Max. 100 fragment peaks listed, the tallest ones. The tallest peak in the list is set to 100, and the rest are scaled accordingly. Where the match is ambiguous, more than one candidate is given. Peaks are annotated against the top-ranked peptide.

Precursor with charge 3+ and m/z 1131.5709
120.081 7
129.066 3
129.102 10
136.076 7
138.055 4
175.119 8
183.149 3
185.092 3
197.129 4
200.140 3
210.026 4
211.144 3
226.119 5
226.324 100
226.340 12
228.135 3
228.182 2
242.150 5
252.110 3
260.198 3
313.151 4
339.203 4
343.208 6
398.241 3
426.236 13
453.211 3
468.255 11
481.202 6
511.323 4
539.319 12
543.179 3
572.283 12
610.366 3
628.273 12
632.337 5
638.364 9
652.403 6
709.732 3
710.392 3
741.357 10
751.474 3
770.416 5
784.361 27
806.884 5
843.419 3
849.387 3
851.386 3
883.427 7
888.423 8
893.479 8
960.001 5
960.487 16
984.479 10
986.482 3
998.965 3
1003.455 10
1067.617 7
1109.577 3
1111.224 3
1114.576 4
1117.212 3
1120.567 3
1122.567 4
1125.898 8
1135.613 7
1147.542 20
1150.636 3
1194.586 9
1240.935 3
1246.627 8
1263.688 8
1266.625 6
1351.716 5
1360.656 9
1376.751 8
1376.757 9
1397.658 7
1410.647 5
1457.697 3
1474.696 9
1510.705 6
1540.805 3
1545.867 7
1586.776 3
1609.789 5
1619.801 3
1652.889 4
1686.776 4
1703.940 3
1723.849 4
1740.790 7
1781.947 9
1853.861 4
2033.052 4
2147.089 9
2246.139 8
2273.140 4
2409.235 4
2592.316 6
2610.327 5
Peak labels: 784.36: y6 | 1147.54: y9 | 572.28: y4 | 468.26: b4 | 984.48: y8 | 1781.95: b16 | 1360.66: y11 | 2147.09: b19 | 1474.70: y12 | 638.36: b6 | 175.12: y1 | 1125.90: precursor-NH3^3 | 1246.63: y10 | 1263.69: b12 | 893.48: b9 | 1376.75: b13 | 2246.14: b20 | 136.08: imm Y | 1135.61: b11 | 883.43: y7 | 1740.79: y14 | 120.08: b2-NH3^2 | 2592.32: b23-NH3 | 226.12: b4-NH3^2 | 1609.79: b28^2 | 770.42: b14^2 | 632.34: b12^2 | 960.00: b17^2 | 2409.24: b21 | 2033.05: b18 | 1652.89: b15 | 1114.58: b20-H2O^2 | 1853.86: y15 | 610.37: a6 | 228.18: a2
Best candidate: RVPDGLPSALEQLYLEHNNVYTVPDSYFR [0.99]
Elemental formula: C154H230N40O47
Monoisotopic mass: 3391.6837 Da
Matched intensity: 39%
Protein: Fibromodulin (Fmod, P50609)
Residues: 237-265
Protein's organism: Rattus norvegicus
Neutral mass: 3391.691 Da

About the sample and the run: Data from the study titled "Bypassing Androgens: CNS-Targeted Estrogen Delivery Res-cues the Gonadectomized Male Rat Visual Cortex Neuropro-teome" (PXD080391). Sampled organism(s): Rattus norvegicus. The sample: strain: Brown Norway; material: visual cortex; treatment: orchiectomy. The proteins underwent trypsin digestion. Which instrument? Orbitrap Exploris 480.